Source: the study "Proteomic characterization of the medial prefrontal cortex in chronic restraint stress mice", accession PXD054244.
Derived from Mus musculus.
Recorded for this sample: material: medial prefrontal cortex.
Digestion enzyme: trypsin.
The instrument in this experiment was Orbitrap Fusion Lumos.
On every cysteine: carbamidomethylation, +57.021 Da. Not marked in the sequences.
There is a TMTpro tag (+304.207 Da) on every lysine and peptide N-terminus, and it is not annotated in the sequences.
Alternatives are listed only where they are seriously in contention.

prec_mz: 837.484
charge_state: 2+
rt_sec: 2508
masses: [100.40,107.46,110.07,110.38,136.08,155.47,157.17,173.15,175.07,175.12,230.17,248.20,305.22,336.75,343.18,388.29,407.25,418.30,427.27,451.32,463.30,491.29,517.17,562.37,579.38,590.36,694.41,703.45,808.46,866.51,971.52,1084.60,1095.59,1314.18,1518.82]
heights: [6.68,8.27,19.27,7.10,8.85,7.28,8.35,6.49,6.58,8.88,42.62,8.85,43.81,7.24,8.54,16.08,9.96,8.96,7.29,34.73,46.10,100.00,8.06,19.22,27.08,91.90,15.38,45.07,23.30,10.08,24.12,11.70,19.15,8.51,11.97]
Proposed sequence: WVIYNDQK - firm
Mods: only the fixed ones; Formula: C66[13C]14H122N14[15N]4O20; Backbone bonds with an ion: 7 of 7; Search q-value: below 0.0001; From protein: Ubiquitin carboxyl-terminal hydrolase 5 (Usp5, P56399); Observed mass: 1672.953 Da; Order not fixed by the main ion series: none
Peaks accounted for:
  136.08 imm(Y)
  305.22 cleaved tag
  451.32 y1
  463.30 a1
  491.29 b1
  562.37 a2
  579.38 y2
  590.36 b2
  694.41 y3
  703.45 b3
  808.46 y4
  866.51 b4
  971.52 y5
  1084.60 y6
  1095.59 b6